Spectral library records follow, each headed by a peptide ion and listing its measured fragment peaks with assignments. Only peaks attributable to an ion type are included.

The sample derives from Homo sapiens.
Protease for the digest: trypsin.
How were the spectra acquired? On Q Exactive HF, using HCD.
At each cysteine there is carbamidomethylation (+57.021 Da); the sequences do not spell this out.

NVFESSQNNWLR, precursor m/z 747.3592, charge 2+
m/z 120.08, Int. 54 [immonium F];
m/z 175.12, Int. 37 [y1];
m/z 186.12, Int. 100 [a2];
m/z 214.12, Int. 32 [b2];
m/z 288.20, Int. 11 [y2];
m/z 361.19, Int. 15 [b3];
m/z 917.46, Int. 18 [y7];
m/z 1004.49, Int. 41 [y8];
m/z 1133.52, Int. 22 [y9];
m/z 1134.53, Int. 25 [y9+i];
m/z 1280.60, Int. 37 [y10];
m/z 1281.60, Int. 46 [y10+i]
Probability: 99%

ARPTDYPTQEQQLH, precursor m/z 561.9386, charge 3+
m/z 136.08, Int. 50 [immonium Y];
m/z 156.08, Int. 50 [y1];
m/z 211.12, Int. 14 [b2-NH3];
m/z 228.14, Int. 10 [b2];
m/z 269.16, Int. 17 [y2];
m/z 296.12, Int. 15 [internal PTD-H2O];
m/z 314.13, Int. 13 [internal PTD];
m/z 386.17, Int. 8 [internal QEQ];
m/z 541.27, Int. 100 [b5];
m/z 654.32, Int. 11 [y5];
m/z 676.34, Int. 9 [a6];
m/z 704.33, Int. 79 [b6];
m/z 765.35, Int. 10 [y6-NH3];
m/z 883.43, Int. 9 [y7]
Probability: 99%

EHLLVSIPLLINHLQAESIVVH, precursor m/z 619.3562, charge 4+
m/z 156.08, Int. 100 [y1];
m/z 183.15, Int. 33 [internal IP-CO];
m/z 211.14, Int. 27 [internal IP];
m/z 249.10, Int. 11 [b2-H2O];
m/z 251.15, Int. 6 [internal HL];
m/z 255.14, Int. 34 [y2];
m/z 267.11, Int. 25 [b2];
m/z 324.23, Int. 11 [internal IPL];
m/z 354.21, Int. 10 [y3];
m/z 362.18, Int. 9 [b3-H2O];
m/z 365.19, Int. 6 [internal INH];
m/z 380.19, Int. 41 [b3];
m/z 465.28, Int. 8 [a4];
m/z 493.28, Int. 17 [b4];
m/z 561.66, Int. 10 [y15³⁺];
m/z 592.34, Int. 18 [b5];
m/z 623.83, Int. 8 [y11²⁺];
m/z 661.36, Int. 36 [b6-H2O];
m/z 679.38, Int. 32 [b6];
m/z 688.42, Int. 8 [internal PLLINH];
m/z 736.92, Int. 19 [y13²⁺];
m/z 754.41, Int. 7 [y7];
m/z 774.45, Int. 21 [b7-H2O];
m/z 792.46, Int. 8 [b7];
m/z 793.46, Int. 16 [y14²⁺];
m/z 841.98, Int. 13 [y15²⁺]
Probability: 99%

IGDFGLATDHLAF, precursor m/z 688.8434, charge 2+
m/z 120.08, Int. 100 [immonium F];
m/z 166.09, Int. 22 [y1];
m/z 171.11, Int. 29 [b2];
m/z 242.15, Int. 13 [internal GLA];
m/z 286.14, Int. 73 [b3];
m/z 320.12, Int. 16 [internal GDF];
m/z 354.14, Int. 23 [internal TDH];
m/z 366.18, Int. 12 [internal DHL];
m/z 425.18, Int. 17 [internal ATDH];
m/z 487.26, Int. 18 [y4];
m/z 490.23, Int. 15 [b5];
m/z 774.38, Int. 13 [y7];
m/z 944.49, Int. 21 [y9];
m/z 1027.48, Int. 24 [b10];
m/z 1263.59, Int. 12 [y12]
Probability: 99%